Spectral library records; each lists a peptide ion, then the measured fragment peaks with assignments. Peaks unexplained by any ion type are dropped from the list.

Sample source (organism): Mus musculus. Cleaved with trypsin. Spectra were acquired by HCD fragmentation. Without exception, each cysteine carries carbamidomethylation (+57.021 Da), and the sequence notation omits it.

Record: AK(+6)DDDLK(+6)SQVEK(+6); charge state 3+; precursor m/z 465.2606
102.055	21	E immonium
135.122	999	y1-H2O
136.106	93	y1-NH3
153.133	126	y1
189.133	24	b2-NH3
206.159	48	b2
216.098	59	internal SQ
231.061	30	internal DD
248.206	18	internal LK(+6)
264.165	65	y2-H2O
282.175	48	y2
315.166	31	internal SQV
321.186	23	b3
346.088	72	internal DDD
365.728	36	y6²⁺
381.243	44	y3
422.270	91	y7²⁺
436.213	22	b4
444.208	19	internal SQVE
479.783	25	y8²⁺
480.203	22	internal K(+6)DDD
533.229	19	b5-H2O
537.296	26	y9²⁺
551.240	72	b5
578.322	27	y5-H2O
586.301	16	y10-NH3²⁺
594.810	142	y10²⁺
596.334	228	y5
661.869	36	y11²⁺
664.325	16	b6
730.448	87	y6
843.531	22	y7
Confidence: high, 99%

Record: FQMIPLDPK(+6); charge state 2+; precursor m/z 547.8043
104.053	118	M immonium
120.081	999	F immonium
135.122	147	y1-H2O
153.133	107	y1
232.175	111	y2-H2O
250.185	817	y2
259.108	132	b2-NH3
276.134	624	b2
326.171	456	internal PLD
365.212	52	y3
407.174	174	b3
439.255	52	internal IPLD
575.349	390	y5
688.432	82	y6
819.474	143	y7
Confidence: high, 99%

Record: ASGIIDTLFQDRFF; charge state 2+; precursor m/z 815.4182
120.081	237	F immonium
143.118	401	internal GI-CO
171.112	68	internal GI
198.087	677	b3-H2O
216.097	253	b3
217.082	50	internal DT
301.186	999	a4
329.181	542	b4
414.268	60	a5
442.264	66	b5
469.255	310	y3
584.282	266	y4
712.337	233	y5
859.408	807	y6
972.495	403	y7
1073.540	642	y8
1188.563	851	y9
1283.646	69	y10-H2O
1301.654	722	y10
Confidence: high, 99%